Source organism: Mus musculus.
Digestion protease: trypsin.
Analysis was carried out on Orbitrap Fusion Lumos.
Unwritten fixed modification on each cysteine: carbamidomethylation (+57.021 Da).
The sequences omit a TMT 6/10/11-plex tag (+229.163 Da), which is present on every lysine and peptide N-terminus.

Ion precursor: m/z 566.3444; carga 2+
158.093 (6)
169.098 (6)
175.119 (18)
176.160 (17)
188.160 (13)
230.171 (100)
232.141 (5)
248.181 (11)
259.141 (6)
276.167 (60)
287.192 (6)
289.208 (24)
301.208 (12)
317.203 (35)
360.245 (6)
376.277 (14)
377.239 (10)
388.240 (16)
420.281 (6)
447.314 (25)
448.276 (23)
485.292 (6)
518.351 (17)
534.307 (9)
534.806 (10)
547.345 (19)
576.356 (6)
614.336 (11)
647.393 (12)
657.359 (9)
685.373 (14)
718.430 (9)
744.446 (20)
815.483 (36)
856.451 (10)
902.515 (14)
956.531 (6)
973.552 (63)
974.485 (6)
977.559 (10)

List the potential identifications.
SAPAEAK, probability 99%

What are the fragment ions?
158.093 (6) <?>
169.098 (6) <?>
175.119 (18) <?>
176.160 (17) <?>
188.160 (13) <?>
230.171 (100) <whole tag>
232.141 (5) <?>
248.181 (11) <?>
259.141 (6) <?>
276.167 (60) <?>
287.192 (6) <?>
289.208 (24) <a1+>
301.208 (12) <?>
317.203 (35) <b1+>
360.245 (6) <a2+>
376.277 (14) <y1+>
377.239 (10) <?>
388.240 (16) <b2+>
420.281 (6) <?>
447.314 (25) <y2+>
448.276 (23) <?>
485.292 (6) <b3+>
518.351 (17) <?>
534.307 (9) <?>
534.806 (10) <?>
547.345 (19) <?>
576.356 (6) <y3+>
614.336 (11) <?>
647.393 (12) <y4+>
657.359 (9) <?>
685.373 (14) <b5+>
718.430 (9) <?>
744.446 (20) <y5+>
815.483 (36) <y6+>
856.451 (10) <?>
902.515 (14) <?>
956.531 (6) <?>
973.552 (63) <?>
974.485 (6) <?>
977.559 (10) <?>

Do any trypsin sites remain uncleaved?
None present.

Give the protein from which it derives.
Sine oculis-binding protein homolog (Sobp, Q0P5V2), residues 724 to 730.